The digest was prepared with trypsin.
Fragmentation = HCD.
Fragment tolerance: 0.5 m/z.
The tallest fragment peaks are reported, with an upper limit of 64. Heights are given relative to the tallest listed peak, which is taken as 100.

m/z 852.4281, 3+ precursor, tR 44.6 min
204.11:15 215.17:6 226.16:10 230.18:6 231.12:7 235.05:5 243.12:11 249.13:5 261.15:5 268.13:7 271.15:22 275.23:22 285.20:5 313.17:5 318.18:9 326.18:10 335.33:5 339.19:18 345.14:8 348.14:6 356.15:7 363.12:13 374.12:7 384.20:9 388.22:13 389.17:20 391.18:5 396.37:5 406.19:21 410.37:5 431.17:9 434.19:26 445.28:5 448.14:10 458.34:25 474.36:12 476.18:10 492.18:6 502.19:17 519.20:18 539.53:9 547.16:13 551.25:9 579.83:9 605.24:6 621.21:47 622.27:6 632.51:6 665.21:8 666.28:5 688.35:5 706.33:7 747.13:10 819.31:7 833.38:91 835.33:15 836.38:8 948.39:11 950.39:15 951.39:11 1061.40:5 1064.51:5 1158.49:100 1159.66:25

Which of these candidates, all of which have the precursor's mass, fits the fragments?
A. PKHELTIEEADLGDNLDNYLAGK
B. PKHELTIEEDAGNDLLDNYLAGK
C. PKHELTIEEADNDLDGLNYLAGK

PKHELTIEEADNDLDGLNYLAGK, option C. The number of matched b and y ions is 17 for A, 17 for B and 20 for C.

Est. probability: 99%
Ions assigned:
mz,ion
275.23,y3
950.39,y9
835.33,y8
204.11,y2
363.12,b3
388.22,y4
951.39,y9 isotope
948.39,b8
226.16,b2
747.13,b13++
539.53,b9++
551.25,y5
665.21,y6
836.38,y8 isotope
345.14,b3-H2O
706.33,b6
819.31,b7
605.24,b5
632.51,b11++
492.18,b4
410.37,b7++
688.35,b6-H2O